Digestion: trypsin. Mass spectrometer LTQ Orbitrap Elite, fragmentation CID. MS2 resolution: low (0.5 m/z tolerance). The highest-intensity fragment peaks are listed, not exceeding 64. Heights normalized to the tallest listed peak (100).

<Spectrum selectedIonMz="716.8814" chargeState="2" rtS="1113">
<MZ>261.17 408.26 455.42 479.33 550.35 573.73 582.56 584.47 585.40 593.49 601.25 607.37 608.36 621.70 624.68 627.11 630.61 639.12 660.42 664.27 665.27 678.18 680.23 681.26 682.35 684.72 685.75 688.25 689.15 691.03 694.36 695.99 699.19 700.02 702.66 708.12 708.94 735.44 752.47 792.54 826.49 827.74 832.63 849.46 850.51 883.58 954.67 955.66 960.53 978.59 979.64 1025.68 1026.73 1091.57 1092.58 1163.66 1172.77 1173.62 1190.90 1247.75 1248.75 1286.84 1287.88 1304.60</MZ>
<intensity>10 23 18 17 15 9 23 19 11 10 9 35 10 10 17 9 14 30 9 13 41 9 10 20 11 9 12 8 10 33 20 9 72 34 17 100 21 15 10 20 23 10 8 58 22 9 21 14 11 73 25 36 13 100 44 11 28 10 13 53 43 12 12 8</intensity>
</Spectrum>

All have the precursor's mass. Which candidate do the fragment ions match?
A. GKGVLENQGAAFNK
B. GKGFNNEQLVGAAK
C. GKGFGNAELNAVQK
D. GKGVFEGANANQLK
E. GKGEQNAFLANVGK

A, GKGVLENQGAAFNK. Count the b and y ions that match: 21 for A, 7 for B, 5 for C, 9 for D and 8 for E.

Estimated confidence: 0.99
Annotation: 261.17 y2, 408.26 y3, 455.42 b5, 479.33 y4, 550.35 y5, 584.47 b6, 607.37 y6, 608.36 y6 iso1, 624.68 y12^2+, 708.12 precursor-H2O^2+, 735.44 y7, 826.49 b8, 832.63 y8-NH3, 849.46 y8, 850.51 y8 iso1, 883.58 b9, 954.67 b10, 955.66 b10 iso1, 960.53 y9-H2O, 978.59 y9, 979.64 y9 iso1, 1025.68 b11, 1026.73 b11 iso1, 1091.57 y10, 1092.58 y10 iso1, 1172.77 b12, 1247.75 y12, 1248.75 y12 iso1, 1286.84 b13, 1287.88 b13 iso1